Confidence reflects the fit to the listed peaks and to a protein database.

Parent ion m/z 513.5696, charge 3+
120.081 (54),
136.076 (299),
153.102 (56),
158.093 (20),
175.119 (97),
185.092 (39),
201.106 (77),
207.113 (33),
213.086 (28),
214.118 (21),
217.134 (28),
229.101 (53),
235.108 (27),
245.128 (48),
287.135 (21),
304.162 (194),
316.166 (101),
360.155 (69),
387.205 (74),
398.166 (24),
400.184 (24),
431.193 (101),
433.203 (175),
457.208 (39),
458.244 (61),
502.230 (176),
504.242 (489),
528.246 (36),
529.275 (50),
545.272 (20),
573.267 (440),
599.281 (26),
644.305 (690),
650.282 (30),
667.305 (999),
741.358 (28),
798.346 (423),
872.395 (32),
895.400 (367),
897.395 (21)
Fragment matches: 175.12 -> y1 +R; 304.16 -> y2 +E; 433.20 -> y3 +E; 504.24 -> y4 +A; 667.31 -> y5 +Y; 798.35 -> y6 +M; 895.40 -> y7 +P; 213.09 -> b2 +DP; 360.16 -> b3 +F; 431.19 -> b4 +A; 502.23 -> b5 +A; 573.27 -> b6 +A; 644.31 -> b7 +A; 741.36 -> b8 +P; 872.40 -> b9 +M; 158.09 -> y1-NH3; 287.14 -> y2-NH3; 650.28 -> y5-NH3; 185.09 -> a2; 545.27 -> a6; 201.11 -> PM-CO internal; 207.11 -> YA-CO internal; 214.12 -> AAA internal; 217.13 -> PF-CO internal; 229.10 -> PM internal; 235.11 -> YA internal; 245.13 -> PF internal; 316.17 -> PFA internal; 387.21 -> PFAA internal; 458.24 -> PFAAA internal; 529.28 -> PFAAAA internal; 120.08 -> F immonium; 136.08 -> Y immonium
Likeliest peptide: DPFAAAAPMYAEER
Posterior probability: 98%
Formula: C68H99N17O22S; Calculated mass: 1537.6871 Da; Mass error: -0.1 ppm; Explained intensity: 96%; Bond coverage: 12 of 13; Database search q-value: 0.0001; Stretches of unproven order: D1-P2

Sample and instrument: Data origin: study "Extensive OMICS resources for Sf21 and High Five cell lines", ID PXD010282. The study covers Spodoptera frugiperda and Trichoplusia ni. Experimental condition: strain: High Five; material: cells; extract: tryptic peptides, high pH reversed-phase prefractionated; method: MaxQuant Andromeda peak list, HCD FTMS. Peptides were produced with trypsin as the protease. Where isotope peaks gave a fragment's charge, it was converted to its singly charged m/z.